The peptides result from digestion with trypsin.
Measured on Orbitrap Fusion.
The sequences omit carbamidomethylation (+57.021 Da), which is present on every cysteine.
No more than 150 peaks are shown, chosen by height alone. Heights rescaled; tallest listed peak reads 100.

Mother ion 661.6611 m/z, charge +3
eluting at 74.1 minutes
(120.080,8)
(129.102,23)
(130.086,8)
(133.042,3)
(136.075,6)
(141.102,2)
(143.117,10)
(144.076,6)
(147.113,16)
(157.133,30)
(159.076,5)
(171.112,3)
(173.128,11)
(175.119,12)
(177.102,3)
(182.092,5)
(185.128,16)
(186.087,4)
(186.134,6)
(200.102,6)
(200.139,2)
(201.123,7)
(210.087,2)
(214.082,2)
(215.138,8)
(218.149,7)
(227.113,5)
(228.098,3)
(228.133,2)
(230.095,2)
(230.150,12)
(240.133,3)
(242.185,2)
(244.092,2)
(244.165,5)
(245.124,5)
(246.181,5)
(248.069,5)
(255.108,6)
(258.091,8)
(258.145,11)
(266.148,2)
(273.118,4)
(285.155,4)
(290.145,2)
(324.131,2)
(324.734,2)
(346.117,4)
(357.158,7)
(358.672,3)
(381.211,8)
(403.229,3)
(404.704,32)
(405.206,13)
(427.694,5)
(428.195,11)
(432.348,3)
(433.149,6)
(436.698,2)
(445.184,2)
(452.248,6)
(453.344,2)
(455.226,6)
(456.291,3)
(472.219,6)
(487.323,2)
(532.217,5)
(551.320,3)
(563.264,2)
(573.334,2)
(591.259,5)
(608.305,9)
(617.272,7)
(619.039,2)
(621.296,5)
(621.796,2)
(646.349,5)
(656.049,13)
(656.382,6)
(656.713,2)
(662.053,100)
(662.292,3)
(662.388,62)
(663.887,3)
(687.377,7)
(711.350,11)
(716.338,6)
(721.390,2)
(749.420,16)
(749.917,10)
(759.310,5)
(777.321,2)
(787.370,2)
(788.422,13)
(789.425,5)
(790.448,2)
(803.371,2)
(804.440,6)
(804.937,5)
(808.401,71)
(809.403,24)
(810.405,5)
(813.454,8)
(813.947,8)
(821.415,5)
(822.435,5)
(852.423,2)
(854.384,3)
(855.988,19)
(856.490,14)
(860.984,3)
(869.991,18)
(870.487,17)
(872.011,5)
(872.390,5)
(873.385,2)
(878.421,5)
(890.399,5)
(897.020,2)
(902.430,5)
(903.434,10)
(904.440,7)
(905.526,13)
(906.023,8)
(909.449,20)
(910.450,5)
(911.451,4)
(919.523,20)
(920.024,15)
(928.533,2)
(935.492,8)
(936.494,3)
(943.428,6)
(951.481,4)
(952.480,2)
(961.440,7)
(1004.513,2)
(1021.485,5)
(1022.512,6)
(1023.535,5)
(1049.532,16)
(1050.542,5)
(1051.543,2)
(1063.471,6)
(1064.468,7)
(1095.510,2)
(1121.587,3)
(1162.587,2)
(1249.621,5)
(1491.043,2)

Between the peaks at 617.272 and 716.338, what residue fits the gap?
They sit 99.066 apart, and that matches valine (V) (residue mass 99.068).

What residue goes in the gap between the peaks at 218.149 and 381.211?
The separation is 163.062, consistent with tyrosine (Y) at residue mass 163.063.

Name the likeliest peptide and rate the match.
AISCGQVSSALTPCVAYAK
P(correct): 0.99

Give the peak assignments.
129.102 (y1-H2O), 130.086 (y1-NH3), 133.042 (immonium C(cam)), 136.075 (immonium Y), 147.113 (y1), 157.133 (a2), 185.128 (b2), 200.139 (y2-H2O), 201.123 (y2-NH3), 218.149 (y2), 244.165 (a3), 285.155 (internal GQV), 346.117 (internal CGQ), 357.158 (internal PCV), 381.211 (y3), 404.704 (y7^2), 405.206 (y7^2 M+1), 428.195 (internal PCVA), 433.149 (internal SCGQ), 445.184 (internal CGQV), 452.248 (y4), 455.226 (y8^2), 472.219 (internal LTPC), 551.320 (y5), 591.259 (internal PCVAY), 617.272 (b6), 662.292 (internal PCVAYA), 711.350 (y6), 716.338 (b7), 803.371 (b8), 808.401 (y7), 809.403 (y7 M+1), 810.405 (y7 M+2), 872.390 (b9-H2O), 890.399 (b9), 909.449 (y8), 910.450 (y8 M+1), 911.451 (y8 M+2), 943.428 (b10-H2O), 961.440 (b10), 1004.513 (y9-H2O), 1162.587 (y11-H2O), 1249.621 (y12-H2O)

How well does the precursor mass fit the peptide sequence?
The expected m/z is 661.6607, making the error +0.7 ppm.

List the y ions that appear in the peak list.
y1, y2, y3, y4, y5, y6, y7 and y8.

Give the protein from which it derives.
Non-specific lipid-transfer protein (LTP2, L7Q3U1), residues 32 to 50.

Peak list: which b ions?
b2, b6, b7, b8, b9 and b10.